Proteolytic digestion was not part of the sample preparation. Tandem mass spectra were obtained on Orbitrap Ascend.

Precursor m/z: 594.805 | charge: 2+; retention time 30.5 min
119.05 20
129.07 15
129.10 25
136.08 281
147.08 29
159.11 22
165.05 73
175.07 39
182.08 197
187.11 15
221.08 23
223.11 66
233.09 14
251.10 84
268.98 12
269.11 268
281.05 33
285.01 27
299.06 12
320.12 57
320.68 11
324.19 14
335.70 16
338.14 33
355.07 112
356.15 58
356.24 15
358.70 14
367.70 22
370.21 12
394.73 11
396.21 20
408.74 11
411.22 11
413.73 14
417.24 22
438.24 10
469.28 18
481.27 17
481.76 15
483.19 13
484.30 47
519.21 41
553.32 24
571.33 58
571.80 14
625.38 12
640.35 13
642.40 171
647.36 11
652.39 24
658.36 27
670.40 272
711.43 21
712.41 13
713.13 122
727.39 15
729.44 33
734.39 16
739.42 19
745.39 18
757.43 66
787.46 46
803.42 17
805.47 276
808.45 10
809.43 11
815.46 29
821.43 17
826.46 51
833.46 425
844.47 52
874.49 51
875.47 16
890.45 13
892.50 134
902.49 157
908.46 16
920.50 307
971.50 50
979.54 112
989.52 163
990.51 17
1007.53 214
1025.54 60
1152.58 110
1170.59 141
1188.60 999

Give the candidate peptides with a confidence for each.
1. RKAQSVYSSY, 0.99

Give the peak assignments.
{"Y immonium": 136.08, "internal SS-CO": 147.08, "internal SV-CO": 159.11, "internal SS": 175.07, "y1": 182.08, "internal SV": 187.11, "y2-H2O": 251.10, "y2": 269.11, "b6²⁺": 335.70, "y3-H2O": 338.14, "y3": 356.15, "b3": 356.24, "b7²⁺": 417.24, "b4": 484.30, "y4": 519.21, "b5-H2O": 553.32, "b5": 571.33, "a6": 642.40, "b6-H2O": 652.39, "b6": 670.40, "a7": 805.47, "b7-H2O": 815.46, "b7": 833.46, "a8": 892.50, "b8-H2O": 902.49, "b8": 920.50, "a9": 979.54, "b9-H2O": 989.52, "b9-NH3": 990.51, "b9": 1007.53, "precursor": 1188.60}